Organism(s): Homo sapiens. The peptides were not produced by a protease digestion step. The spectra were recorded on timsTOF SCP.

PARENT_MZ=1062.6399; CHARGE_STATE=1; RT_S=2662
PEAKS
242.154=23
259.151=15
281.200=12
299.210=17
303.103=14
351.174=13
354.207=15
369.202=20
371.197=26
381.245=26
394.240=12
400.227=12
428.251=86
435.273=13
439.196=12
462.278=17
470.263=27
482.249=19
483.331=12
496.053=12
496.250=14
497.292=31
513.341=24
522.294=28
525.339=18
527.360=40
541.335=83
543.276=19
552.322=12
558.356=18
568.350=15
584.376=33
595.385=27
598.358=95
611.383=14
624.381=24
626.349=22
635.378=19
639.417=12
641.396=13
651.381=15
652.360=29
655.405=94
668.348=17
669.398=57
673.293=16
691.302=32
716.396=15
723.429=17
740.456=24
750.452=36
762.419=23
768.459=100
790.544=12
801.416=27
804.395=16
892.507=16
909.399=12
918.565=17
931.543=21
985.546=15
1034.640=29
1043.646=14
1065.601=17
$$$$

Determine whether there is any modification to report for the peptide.
No, nothing to report.

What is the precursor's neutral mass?
1061.633 Da. Working: subtract the proton mass 1.00728 from the m/z, then multiply by 1.

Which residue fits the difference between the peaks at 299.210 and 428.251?
The interval measures 129.041 and matches glutamate (E), residue mass 129.043.

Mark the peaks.
ion	m/z
b3	299.210
int(ELQ)	371.197
y3	394.240
b4	428.251
int(ELQV)	470.263
a5	513.341
y4	522.294
b5	541.335
y5	635.378
a6	641.396
b6-H2O	651.381
b6-NH3	652.360
b6	669.398
b7-H2O	750.452
b7	768.459
y7	892.507
b8	931.543

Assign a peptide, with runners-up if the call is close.
#1 AVKELQVYI 99%

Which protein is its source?
Vascular cell adhesion protein 1 (VCAM1, P19320), residues 213 to 221.

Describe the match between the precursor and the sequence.
Expected m/z 1062.6194; deviation +19.3 ppm.